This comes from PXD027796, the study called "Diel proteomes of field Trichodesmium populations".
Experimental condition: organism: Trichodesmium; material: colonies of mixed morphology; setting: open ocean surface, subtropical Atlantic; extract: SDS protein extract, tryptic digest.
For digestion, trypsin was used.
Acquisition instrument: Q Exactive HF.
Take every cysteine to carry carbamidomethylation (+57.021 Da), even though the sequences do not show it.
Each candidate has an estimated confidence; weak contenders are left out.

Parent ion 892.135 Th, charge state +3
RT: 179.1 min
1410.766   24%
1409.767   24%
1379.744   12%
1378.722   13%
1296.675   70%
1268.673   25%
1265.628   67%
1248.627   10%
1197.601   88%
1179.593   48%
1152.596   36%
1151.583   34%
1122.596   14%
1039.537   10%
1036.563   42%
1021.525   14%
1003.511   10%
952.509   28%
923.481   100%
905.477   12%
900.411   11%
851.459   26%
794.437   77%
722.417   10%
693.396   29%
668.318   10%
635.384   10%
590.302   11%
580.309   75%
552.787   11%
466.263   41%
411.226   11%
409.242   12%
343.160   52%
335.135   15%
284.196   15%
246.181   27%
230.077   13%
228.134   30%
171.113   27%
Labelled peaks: y2 +VK at 246.181 | y3 +Y at 409.242 | y4 +G at 466.263 | y5 +N at 580.309 | y6 +I at 693.396 | y7 +T at 794.437 | y8 +E at 923.481 | y9 +L at 1036.563 | y10 +D at 1151.583 | y11 +N at 1265.628 | y12 +L at 1378.722 | b2 +AV at 171.113 | b3 +I at 284.196 | b6 +LTH at 635.384 | b7 +S at 722.417 | b8 +E at 851.459 | b9 +T at 952.509 | b10 +S at 1039.537 | b12 +TG at 1197.601 | b13 +V at 1296.675 | b14 +L at 1409.767 | y8-18 at 905.477 | b10-18 at 1021.525 | b12-18 at 1179.593 | b12-18(2+) at 590.302 | a13 at 1268.673 | LN internal at 228.134 | ND internal at 230.077 | NGY internal at 335.135 | LND internal at 343.160 | y10 M+1 at 1152.596 | b14 M+1 at 1410.766
Ranking:
- AVILTHSETSTGVLNDLETINGYVK (99%)
Chemical formula: C117H192N30O41; Monoisotopic mass: 2673.3861 Da; Intensity explained: 93%; Cleavages seen: 19 of 24; Observed mass: 2673.383 Da; Stretches of unproven order: A1-V2, L4-H6, T11-G12, V24-K25